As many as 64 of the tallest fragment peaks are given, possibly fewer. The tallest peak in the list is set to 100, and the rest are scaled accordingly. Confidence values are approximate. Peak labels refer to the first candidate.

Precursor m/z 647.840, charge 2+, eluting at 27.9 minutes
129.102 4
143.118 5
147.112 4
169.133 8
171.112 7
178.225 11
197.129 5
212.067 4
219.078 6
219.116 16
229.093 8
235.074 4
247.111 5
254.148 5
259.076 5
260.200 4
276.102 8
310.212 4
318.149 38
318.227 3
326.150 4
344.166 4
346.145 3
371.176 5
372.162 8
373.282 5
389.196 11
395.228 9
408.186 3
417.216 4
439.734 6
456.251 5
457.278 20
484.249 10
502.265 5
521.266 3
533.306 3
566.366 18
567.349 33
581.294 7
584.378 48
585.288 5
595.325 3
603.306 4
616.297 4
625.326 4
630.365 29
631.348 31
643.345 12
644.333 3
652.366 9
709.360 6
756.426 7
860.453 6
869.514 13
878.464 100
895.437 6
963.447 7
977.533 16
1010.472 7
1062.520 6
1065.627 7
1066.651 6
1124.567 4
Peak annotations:
  129.10 y_1-H2O
  143.12 a_2
  147.11 y_1
  171.11 b_2
  254.15 b_3-CH4SO
  318.15 b_3
  344.17 internal M[Oxidation]VP
  395.23 y_3
  417.22 b_4
  439.73 y_8^2+
  533.31 y_5-H2O
  585.29 internal PETGVT
  652.37 y_6
  860.45 y_8-H2O
  878.46 y_8
  977.53 y_9
  1124.57 y_10
Possible sequences:
#1 VAM[Oxidation]VPETGVTFK (confident)
Chemical formula: C58H95N13O18S
Intensity explained: 35%
Bonds covered: 6 of 11
Probably mixed in: NNPVLIGEPGVGK [z=2] - b_2 229.09, y_5 457.28, y_7 643.35, y_8 756.43, y_9 869.51, y_11 1065.63

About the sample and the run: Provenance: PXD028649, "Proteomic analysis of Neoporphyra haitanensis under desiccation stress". Sample species: Pyropia haitanensis. Sample conditions: material: thalli; treatment: desiccation to 5% relative water content. Enzyme used for proteolysis: trypsin. Instrument used: Orbitrap Fusion Lumos. Fragmentation used: HCD.